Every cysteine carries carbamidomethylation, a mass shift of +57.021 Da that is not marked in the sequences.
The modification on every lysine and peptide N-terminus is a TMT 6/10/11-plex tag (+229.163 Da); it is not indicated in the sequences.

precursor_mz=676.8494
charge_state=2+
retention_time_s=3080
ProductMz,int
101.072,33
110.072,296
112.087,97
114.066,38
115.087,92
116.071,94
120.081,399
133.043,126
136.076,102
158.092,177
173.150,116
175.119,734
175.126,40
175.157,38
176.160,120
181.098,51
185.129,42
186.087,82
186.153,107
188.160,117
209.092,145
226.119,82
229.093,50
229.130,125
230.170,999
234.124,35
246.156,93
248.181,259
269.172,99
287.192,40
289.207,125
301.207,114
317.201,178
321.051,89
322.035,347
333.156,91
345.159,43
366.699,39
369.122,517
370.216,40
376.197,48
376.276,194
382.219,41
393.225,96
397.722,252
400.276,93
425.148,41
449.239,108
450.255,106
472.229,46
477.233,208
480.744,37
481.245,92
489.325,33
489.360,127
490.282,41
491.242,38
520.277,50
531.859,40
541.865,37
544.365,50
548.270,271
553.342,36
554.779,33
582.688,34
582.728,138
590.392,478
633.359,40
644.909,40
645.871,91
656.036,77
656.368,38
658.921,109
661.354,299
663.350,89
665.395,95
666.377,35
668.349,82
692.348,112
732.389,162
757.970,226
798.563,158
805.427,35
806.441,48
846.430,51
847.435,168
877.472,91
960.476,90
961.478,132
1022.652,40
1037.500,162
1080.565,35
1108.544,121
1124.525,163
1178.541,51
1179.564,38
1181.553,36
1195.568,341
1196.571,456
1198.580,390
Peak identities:
y1 175.119
y2 246.156
y3 393.225
y6 692.348
y7 805.427
b1 317.201
b2 477.233
b3 548.270
b4 661.354
b5 732.389
b6 846.430
b7 960.476
y1-NH3 158.092
y2-NH3 229.130
y3-NH3 376.197
a1 289.207
a2 449.239
a3 520.277
a4 633.359
NFA internal 333.156
CAL internal 345.159
immonium R-NH3 112.087
immonium F 120.081
immonium C(cam) 133.043
tag ion 230.170
Putative IDs:
1. SCALANNFAR: 0.99
Modified residues: only the fixed ones
Formula: C54[13C]4H94N17[15N]O17S
Calculated mass: 1351.6870 Da
Intensity explained: 36%
From protein: Nesprin-3 (Syne3, Q4FZC9)
Location: 952-961

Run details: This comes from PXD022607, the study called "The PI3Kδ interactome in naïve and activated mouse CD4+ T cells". The sample material stems from Mus musculus. Recorded for this sample: material: CD4+ T cell blasts; extract: streptavidin affinity purification; mixed: p110δ-AviTag vs control pull-down, unstimulated vs TCR-stimulated. The peptides come from proteins digested with trypsin. The fragmentation method was HCD, and the measurements were made on Q Exactive Plus.